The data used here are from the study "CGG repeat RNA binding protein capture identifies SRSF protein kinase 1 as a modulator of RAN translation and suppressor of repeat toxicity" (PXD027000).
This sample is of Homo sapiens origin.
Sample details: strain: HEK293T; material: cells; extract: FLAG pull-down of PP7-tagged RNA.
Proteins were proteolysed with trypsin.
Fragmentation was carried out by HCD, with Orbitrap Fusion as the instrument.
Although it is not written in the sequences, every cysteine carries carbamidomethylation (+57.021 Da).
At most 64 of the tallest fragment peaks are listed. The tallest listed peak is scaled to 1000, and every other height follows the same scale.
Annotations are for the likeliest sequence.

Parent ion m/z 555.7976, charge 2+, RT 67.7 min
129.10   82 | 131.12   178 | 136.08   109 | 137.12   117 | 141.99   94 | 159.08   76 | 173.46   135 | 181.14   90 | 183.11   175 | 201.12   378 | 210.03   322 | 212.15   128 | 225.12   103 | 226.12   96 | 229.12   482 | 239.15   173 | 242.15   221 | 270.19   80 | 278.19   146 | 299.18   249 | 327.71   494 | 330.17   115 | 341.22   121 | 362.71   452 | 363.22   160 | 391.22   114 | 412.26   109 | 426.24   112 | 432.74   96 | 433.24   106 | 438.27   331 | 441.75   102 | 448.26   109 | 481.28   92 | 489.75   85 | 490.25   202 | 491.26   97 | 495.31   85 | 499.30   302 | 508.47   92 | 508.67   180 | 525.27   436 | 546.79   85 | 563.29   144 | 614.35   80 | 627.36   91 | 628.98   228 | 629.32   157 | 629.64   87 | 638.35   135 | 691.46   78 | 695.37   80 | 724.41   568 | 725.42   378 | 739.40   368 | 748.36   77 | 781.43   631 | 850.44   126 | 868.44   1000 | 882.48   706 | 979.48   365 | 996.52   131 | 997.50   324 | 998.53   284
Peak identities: 212.15 y2 +GK[Label:13C(6)15N(2)]; 299.18 y3 +S; 412.26 y4 +L; 499.30 y5 +S; 627.36 y6 +Q; 724.41 y7 +P; 362.71 y7^2+; 781.43 y8 +G; 391.22 y8^2+; 882.48 y9 +T; 441.75 y9^2+; 997.50 y10 +D; 229.12 b2 +LD; 330.17 b3 +T; 137.12 y1-H2O; 481.28 y5-H2O; 432.74 y9-H2O^2+; 979.48 y10-H2O; 490.25 y10-H2O^2+; 201.12 a2; 546.79 precursor-H2O^2+; 159.08 internal TG; 226.12 internal PQ; 426.24 internal PQSL; 433.24 y9-H2O^2+ isotope
Peptide candidates:
1. LDTGPQSLSGK[Label:13C(6)15N(2)] [0.99]
Modified residues: a heavy SILAC label on K11 | Formula: C40[13C]6H79N11[15N]2O18 | Theoretical neutral mass: 1109.5808 Da | Precursor error: -0.1 ppm | Explained intensity: 45% | Bonds covered: 9 of 10